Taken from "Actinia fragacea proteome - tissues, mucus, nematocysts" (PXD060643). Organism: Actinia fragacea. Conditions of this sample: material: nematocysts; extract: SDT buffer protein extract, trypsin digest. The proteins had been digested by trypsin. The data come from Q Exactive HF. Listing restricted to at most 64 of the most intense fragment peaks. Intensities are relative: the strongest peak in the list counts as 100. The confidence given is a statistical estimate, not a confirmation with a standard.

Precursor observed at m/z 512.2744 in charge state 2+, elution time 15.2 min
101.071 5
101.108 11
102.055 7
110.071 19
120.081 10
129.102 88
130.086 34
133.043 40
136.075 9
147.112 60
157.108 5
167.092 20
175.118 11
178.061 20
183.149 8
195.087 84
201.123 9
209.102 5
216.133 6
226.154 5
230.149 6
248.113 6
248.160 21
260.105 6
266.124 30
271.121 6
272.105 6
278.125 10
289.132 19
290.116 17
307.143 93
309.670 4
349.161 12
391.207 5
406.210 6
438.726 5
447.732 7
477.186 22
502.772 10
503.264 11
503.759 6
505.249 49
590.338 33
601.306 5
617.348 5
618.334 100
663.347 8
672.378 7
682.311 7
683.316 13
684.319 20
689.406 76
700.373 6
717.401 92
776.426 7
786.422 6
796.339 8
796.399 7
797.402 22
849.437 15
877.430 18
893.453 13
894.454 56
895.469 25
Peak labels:
mz,ion
147.112,y1 +K
307.143,y2 +C[Carbamidomethyl]
406.210,y3 +V
391.207,b3 +RYA
505.249,b4 +N
618.334,b5 +L
309.670,b5(2+)
717.401,b6 +V
877.430,b7 +C[Carbamidomethyl]
129.102,y1-18
130.086,y1-17
289.132,y2-18
290.116,y2-17
601.306,b5-17
700.373,b6-17
590.338,a5
689.406,a6
849.437,a7
503.264,p-18(2+)
503.759,p-17(2+)
101.108,K immonium
133.043,C(cam) immonium
136.075,Y immonium
Best candidate: RYANLVC[Carbamidomethyl]K
How sure: 0.99
Calculated monoisotopic mass: 1022.5331 Da
Precursor error: +1.1 ppm
Cleavages seen: 5 of 7
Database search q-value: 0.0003
Source protein: Small ribosomal subunit protein uS13 (LOC116300701, A0A6P8IFF3)
Residues: 39-46
Neutral mass: 1022.534 Da
Residues whose order the peaks leave open: R1-A3